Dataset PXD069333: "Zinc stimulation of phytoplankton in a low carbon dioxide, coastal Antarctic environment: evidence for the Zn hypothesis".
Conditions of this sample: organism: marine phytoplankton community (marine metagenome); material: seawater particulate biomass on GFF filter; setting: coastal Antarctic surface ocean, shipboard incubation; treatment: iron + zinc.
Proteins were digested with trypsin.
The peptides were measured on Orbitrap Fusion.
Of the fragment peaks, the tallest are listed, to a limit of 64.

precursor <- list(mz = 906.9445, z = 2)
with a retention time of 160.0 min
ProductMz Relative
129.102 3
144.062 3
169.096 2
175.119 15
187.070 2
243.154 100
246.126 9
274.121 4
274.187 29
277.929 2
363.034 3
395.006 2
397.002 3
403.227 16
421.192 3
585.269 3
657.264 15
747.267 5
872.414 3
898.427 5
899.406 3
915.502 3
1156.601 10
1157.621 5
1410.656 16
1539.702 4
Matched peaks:
175.12: y1+ +R
274.19: y2+ +V
403.23: y3+ +E
1156.60: y10+
274.12: b2+ +C[Carbamidomethyl]L
421.19: b3+ +F
657.26: b5+ +VD[Cation:Na]
899.41: b7+ +LE
1410.66: b12+
1539.70: b13+ +E
246.13: a2+
898.43: prec-NH3++
Best match: C[Carbamidomethyl]LFVDLEPTVVDEVR plus a sodium ion in place of a proton (+21.982 Da), site not determined [high]
Measured neutral mass: 1811.874 Da